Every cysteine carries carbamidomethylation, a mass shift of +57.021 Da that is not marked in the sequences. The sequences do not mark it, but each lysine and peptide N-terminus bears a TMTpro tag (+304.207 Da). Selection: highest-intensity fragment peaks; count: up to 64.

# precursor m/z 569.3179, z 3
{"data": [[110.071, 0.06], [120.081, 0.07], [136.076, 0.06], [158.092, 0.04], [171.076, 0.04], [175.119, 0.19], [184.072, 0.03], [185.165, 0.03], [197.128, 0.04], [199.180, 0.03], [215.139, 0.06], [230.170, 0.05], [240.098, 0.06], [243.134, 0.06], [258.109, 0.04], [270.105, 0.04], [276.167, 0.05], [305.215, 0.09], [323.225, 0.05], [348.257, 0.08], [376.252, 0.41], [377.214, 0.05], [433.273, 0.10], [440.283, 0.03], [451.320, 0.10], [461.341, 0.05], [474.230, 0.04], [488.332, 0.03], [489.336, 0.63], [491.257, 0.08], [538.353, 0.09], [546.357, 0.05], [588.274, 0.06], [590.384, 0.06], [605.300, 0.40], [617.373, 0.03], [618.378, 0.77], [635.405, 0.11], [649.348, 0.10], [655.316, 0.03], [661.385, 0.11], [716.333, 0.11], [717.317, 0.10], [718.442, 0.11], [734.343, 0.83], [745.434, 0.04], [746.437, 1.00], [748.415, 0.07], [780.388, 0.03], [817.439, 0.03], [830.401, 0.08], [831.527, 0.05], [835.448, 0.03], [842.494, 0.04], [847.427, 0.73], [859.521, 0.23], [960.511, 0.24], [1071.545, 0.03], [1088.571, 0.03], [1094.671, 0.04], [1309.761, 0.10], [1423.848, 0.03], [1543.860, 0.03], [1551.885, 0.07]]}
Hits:
* ALEQLLENNTTR (near certain, 99%)
Calculated mass: 1704.9331 Da; Mass error: -0.7 ppm; Bonds covered: 11 of 11; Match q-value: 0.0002; Protein match: Zinc finger FYVE domain-containing protein 1 (Zfyve1, D4A3T4); Residues: 377-388; Species: Rattus norvegicus; Neutral mass: 1704.932 Da; Order not shown by the fragments: none
Identified fragments:
175.12: y1
276.17: y2
377.21: y3
491.26: y4
605.30: y5
734.34: y6
847.43: y7
960.51: y8
1088.57: y9
376.25: b1
489.34: b2
618.38: b3
746.44: b4
859.52: b5
158.09: y1-NH3
474.23: y4-NH3
588.27: y5-NH3
716.33: y6-H2O
717.32: y6-NH3
830.40: y7-NH3
1071.55: y9-NH3
842.49: b5-NH3
348.26: a1
461.34: a2
590.38: a3
718.44: a4
831.53: a5
215.14: LE-CO internal
240.10: EQ-H2O internal
243.13: LE internal
258.11: EQ internal
305.22: intact tag

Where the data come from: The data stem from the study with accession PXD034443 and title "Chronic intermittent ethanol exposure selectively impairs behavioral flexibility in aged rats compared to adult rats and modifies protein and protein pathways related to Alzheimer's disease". The sample under study is from Rattus norvegicus. Sample conditions: material: hippocampus; time: young adult (8 weeks old at start); tmt mix: ethanol gavage and water gavage rats; fraction: 3. Proteins were proteolysed with trypsin. Acquisition instrument: Q Exactive HF.